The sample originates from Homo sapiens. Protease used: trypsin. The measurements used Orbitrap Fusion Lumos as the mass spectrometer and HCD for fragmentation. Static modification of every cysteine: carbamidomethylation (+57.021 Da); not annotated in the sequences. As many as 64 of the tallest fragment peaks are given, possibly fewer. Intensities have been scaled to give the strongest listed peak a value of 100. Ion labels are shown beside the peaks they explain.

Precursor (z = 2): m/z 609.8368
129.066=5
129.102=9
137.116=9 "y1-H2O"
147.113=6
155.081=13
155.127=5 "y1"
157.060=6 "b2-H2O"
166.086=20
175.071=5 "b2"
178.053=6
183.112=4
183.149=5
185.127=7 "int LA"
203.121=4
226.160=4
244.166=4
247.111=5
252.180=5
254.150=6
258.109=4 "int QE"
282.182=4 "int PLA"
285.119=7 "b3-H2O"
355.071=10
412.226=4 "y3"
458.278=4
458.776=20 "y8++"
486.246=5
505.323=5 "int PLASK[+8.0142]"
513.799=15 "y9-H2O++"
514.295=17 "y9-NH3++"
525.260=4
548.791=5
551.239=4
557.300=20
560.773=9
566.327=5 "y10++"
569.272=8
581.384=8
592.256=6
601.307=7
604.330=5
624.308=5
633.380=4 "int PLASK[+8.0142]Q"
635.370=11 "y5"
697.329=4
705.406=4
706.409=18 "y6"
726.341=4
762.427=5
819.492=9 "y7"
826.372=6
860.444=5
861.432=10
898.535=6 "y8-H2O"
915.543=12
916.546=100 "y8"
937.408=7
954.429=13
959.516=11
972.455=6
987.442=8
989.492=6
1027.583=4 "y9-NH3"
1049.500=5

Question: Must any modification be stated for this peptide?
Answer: Yes, this peptide carries a heavy SILAC label on K8 and a heavy SILAC label on K11.

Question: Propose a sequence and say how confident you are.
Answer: SSQPLASK[+8.0142]QEK[+8.0142] (0.99)

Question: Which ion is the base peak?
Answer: Peak at m/z 916.546, assigned y8: the last 8 residues (PLASKQEK), charge 1+.

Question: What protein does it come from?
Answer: High mobility group protein HMG-I/HMG-Y (HMGA1, P17096), residues 8 to 18.